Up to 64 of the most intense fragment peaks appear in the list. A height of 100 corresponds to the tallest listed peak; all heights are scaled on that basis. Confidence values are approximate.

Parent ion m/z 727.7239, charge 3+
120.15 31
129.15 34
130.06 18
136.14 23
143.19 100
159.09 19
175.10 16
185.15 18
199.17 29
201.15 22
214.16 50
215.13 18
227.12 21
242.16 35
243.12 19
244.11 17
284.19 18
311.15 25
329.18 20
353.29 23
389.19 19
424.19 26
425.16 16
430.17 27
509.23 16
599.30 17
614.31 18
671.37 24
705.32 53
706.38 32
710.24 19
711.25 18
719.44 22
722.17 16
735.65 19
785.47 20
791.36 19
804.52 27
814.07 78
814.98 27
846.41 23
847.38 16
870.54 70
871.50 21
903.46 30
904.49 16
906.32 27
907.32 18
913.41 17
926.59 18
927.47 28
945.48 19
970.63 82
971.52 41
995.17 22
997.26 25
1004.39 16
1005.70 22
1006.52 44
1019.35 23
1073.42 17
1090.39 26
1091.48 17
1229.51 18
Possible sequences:
1) (cam)-IASLIGVEGGHAIDSSLDTLR, 0.75
Measured neutral mass: 2180.150 Da
Fragment matches: 175.10: y1, 389.19: y3, 791.36: y7, 906.32: y8, 1019.35: y9, 1090.39: y10, 614.31: y11^2, 671.37: y13^2, 735.65: y14^2, 785.47: y15^2, 814.07: y16^2, 870.54: y17^2, 927.47: y18^2, 970.63: y19^2, 1006.52: y20^2, 242.16: b2, 329.18: b3, 1004.39: b20^2, 599.30: y5-H2O, 311.15: b3-H2O, 424.19: b4-H2O, 143.19: a1, 214.16: a2, 1073.42: b11-H2O or y10-NH3, 907.32: y8+i

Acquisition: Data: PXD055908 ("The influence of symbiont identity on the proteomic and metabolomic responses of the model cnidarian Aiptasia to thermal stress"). This sample is of Exaiptasia diaphana origin. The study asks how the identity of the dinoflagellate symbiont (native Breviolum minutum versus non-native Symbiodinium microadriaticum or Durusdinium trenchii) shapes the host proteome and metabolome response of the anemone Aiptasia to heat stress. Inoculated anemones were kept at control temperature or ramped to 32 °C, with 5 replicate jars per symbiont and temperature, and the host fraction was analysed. Peptides were generated by digestion with trypsin. Recorded with HCD fragmentation (instrument: Orbitrap Fusion Lumos). Fragment tolerance: 0.5 m/z.